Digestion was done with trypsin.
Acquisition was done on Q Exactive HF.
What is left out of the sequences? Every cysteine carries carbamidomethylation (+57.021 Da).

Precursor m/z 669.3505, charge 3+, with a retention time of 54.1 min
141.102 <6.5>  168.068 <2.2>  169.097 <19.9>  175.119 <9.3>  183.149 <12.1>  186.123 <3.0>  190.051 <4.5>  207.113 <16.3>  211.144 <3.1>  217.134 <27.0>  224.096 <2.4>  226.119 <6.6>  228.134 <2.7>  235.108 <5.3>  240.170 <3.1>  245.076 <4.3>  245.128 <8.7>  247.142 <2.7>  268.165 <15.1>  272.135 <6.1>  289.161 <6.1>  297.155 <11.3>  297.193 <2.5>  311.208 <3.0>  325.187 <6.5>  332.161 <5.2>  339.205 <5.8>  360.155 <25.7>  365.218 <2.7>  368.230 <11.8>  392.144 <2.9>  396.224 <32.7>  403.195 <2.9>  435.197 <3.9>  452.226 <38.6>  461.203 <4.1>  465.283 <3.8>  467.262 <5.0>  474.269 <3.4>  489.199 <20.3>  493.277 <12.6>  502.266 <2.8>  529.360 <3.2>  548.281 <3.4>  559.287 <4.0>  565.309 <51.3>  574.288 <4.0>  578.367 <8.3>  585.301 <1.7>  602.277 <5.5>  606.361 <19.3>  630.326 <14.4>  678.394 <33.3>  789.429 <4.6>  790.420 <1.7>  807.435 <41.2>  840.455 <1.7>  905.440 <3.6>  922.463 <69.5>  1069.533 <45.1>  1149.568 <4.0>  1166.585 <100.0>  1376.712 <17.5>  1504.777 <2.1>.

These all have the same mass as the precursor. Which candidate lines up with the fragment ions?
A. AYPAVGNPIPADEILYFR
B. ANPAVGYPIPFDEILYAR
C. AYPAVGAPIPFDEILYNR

C - AYPAVGAPIPFDEILYNR. Matches among the b and y ions: 9 for A, 1 for B and 18 for C.

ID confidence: 99%
Ions assigned: {"y9": 1166.585, "y7": 922.463, "y4": 565.309, "y8": 1069.533, "y6": 807.435, "y3": 452.226, "y5": 678.394, "int PAVGA": 396.224, "int PF-CO": 217.134, "int PFD": 360.155, "int PFDE": 489.199, "int PA": 169.097, "y11": 1376.712, "a2": 207.113, "int PAV": 268.165, "b7": 630.326, "int PAVGAP": 493.277, "int PI-CO": 183.149, "y1": 175.119, "int PF": 245.128, "int GAP": 226.119, "int PAVG": 325.187, "int PA-CO": 141.102, "y2-NH3": 272.135, "y2": 289.161, "int GAPI": 339.205, "b2": 235.108, "b3": 332.161, "y6-H2O": 789.429, "int DE": 245.076, "b6": 559.287, "y9-NH3": 1149.568, "y3-NH3": 435.197, "y7-NH3": 905.440, "a5": 474.269, "y4-NH3": 548.281, "int PI": 211.144, "int FDE": 392.144, "b4": 403.195, "b5": 502.266, "int AVG": 228.134, "y13": 1504.777, "b9": 840.455}